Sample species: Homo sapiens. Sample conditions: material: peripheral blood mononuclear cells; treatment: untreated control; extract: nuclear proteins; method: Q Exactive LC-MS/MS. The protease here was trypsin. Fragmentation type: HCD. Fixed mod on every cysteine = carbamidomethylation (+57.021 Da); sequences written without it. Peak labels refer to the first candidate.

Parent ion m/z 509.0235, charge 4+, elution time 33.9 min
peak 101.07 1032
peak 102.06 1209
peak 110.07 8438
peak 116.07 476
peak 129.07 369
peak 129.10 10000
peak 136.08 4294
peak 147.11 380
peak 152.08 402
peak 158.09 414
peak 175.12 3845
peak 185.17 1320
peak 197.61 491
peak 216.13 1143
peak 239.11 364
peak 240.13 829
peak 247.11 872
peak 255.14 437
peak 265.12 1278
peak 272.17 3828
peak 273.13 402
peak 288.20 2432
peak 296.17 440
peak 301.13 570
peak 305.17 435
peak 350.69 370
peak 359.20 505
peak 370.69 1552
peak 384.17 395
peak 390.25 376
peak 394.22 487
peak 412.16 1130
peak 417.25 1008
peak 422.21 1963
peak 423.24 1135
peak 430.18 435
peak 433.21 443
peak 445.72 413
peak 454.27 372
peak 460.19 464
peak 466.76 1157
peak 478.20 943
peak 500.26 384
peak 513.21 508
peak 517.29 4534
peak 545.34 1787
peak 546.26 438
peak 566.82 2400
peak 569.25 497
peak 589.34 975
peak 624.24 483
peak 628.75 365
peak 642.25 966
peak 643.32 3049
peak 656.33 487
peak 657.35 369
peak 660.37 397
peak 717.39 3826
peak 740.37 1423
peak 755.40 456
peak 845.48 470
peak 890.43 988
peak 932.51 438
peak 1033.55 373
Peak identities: y1 175.12, y2 288.20, y3 417.25, y4 545.34, y5 660.37, y6 717.39, y6++ 359.20, y7 845.48, y7++ 423.24, y8 932.51, y8++ 466.76, y9 1033.55, y9++ 517.29, y10++ 566.82, b3 430.18, y1-NH3 158.09, b3-H2O 412.16, b4-H2O 513.21, b5-H2O 642.25, a1 102.06, a2 265.12, int SK 216.13, int HT 239.11, int YH-CO 273.13, int YH 301.13, H immonium 110.07, Y immonium 136.08
Interpretation: EYHTEKLVTSKGDKELR (prob. 99%)
Chemical formula: C88H145N25O30; Mass error: +2.9 ppm; Share of listed intensity explained: 54%; Bond coverage: 11 of 16; Source protein: Fibrinogen alpha chain (FGA, P02671); Position in protein: 427-443; Protein's organism: Homo sapiens; Order not shown by the fragments: E1-H3, T4-L7